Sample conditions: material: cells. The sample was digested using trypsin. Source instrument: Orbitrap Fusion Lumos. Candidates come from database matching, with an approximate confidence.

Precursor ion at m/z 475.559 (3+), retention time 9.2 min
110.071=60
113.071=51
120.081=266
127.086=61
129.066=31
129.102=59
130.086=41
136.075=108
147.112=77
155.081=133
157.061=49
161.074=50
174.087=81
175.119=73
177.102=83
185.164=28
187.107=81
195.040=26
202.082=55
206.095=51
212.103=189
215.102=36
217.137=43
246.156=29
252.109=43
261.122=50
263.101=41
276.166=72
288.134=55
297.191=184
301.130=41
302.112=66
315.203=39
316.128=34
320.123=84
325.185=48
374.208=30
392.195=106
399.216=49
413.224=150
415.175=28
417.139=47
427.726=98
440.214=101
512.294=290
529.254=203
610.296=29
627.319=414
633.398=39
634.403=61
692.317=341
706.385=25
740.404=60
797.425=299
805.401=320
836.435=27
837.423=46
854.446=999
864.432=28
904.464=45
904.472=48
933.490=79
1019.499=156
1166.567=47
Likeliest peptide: NSGFDVLYHNMK (confident)
PTMs: none
Theoretical neutral mass: 1423.6554 Da
Intensity explained: 31%
Bond coverage: 9 of 11
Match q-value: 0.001
Neutral mass: 1423.655 Da
Interpreted peaks:
ion	m/z
Imm-H	110.071
Imm-F	120.081
y1-H2O	129.102
y1-NH3	130.086
Imm-Y	136.075
y1	147.112
a2	174.087
b2	202.082
internal GFD	320.123
y3	392.195
internal YHN	415.175
y4	529.254
y5	692.317
y6	805.401
y7	904.472
y8	1019.499
y9	1166.567